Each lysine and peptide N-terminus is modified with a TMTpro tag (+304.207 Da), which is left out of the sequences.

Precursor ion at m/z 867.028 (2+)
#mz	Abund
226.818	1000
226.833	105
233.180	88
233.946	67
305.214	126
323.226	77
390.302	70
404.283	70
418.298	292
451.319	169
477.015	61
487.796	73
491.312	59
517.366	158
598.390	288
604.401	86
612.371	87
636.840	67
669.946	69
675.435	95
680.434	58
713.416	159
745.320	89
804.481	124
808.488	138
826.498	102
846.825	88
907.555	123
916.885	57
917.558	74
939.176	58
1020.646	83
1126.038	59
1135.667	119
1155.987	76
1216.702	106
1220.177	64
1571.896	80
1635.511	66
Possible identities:
- LVYGAVLN[Deamidated]FK	very high, 99%
Modifications: deamidation on N8
Chemical formula: C71[13C]14H135N13[15N]4O20
Calculated mass: 1732.0420 Da
Explained intensity: 41%
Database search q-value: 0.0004
Protein's organism: Bdellovibrio bacteriovorus
Observed mass: 1732.041 Da
Stretches of unproven order: G4-A5
Fragment annotation: cleaved tag at 305.214, a_1 at 390.302, b_1 at 418.298, y_1 at 451.319, b_2 at 517.366, y_2 at 598.390, b_3 at 680.434, y_3 at 713.416, b_5 at 808.488, y_4 at 826.498, b_6 at 907.555, b_7 at 1020.646, b_8 at 1135.667, y_8 at 1216.702

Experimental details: Enzyme: trypsin. The experiment used Orbitrap Fusion Lumos as its mass spectrometer.